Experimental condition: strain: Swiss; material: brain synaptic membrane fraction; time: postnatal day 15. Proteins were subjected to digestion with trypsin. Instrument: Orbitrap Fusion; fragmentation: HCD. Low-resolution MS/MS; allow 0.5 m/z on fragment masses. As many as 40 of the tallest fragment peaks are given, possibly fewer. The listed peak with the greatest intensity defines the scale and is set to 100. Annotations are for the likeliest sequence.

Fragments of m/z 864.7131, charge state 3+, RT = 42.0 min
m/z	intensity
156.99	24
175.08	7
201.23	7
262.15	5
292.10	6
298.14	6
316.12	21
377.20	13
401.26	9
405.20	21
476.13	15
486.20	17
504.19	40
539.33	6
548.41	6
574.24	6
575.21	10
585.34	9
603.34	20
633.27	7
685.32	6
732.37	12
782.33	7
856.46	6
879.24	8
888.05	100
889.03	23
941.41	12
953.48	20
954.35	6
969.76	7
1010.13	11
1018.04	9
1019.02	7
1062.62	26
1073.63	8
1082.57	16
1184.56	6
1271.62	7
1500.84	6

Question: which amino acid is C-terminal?
Arginine, R.

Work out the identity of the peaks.
175.08  y1
548.41  y5
685.32  y6
941.41  y10
1184.56  y12
1271.62  y13
782.33  y15²⁺
888.05  y17²⁺
953.48  y18²⁺
1018.04  y19²⁺
1082.57  y20²⁺
201.23  b2
316.12  b3
156.99  y1-H2O
1073.63  y20-H2O²⁺
298.14  b3-H2O
401.26  a4
879.24  y17-H2O²⁺ or y17-NH3²⁺

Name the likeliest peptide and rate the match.
LSDIEEMPNYESQDGGAAHQGSTR (99%)

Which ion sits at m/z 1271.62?
The m/z 1271.62 peak is y13, meaning the last 13 residues (SQDGGAAHQGSTR), charge 1+.

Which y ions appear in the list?
y1, y5, y6, y10, y12, y13, y15, y17, y18, y19 and y20.

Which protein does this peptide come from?
Protocadherin Fat 3 (Fat3, Q8BNA6), residues 4363 to 4386.